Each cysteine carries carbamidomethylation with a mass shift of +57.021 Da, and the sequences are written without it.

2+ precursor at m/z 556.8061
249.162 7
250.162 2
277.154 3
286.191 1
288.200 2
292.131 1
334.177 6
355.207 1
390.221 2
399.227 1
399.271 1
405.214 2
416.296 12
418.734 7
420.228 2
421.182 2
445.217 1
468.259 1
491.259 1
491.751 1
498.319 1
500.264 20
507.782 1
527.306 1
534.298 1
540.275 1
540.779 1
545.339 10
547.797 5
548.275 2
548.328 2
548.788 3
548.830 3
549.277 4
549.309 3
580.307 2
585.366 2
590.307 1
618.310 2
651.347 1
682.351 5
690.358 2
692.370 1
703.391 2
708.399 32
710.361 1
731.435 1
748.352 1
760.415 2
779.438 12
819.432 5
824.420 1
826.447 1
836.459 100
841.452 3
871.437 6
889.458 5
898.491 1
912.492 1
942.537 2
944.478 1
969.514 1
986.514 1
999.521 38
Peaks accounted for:
249.16  a2
277.15  b2
286.19  y2-NH3
334.18  b3
390.22  y6^2
399.27  y3-NH3
405.21  b4
416.30  y3
418.73  y7^2
491.26  y8-H2O^2
491.75  y8-NH3^2
500.26  y8^2
545.34  y4
547.80  precursor-H2O^2
708.40  y5
779.44  y6
819.43  y7-NH3
836.46  y7
999.52  y8
Leading candidate: IYGAYELRK [0.99]
Formula: C52H81N13O14 | Calculated monoisotopic mass: 1111.6026 Da | Precursor mass error: -4.4 ppm | Bonds covered: 6 of 8 | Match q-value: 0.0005 | Order taken from the database: L7-K9

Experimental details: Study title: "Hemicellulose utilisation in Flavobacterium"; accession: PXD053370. Source species: Flavobacterium sp. F52. Sample details: strain: DSM2064 (UW101); material: whole cells; medium: minimal A medium with glucose. Protease used: trypsin. Measurements were performed with Orbitrap Fusion as the instrument.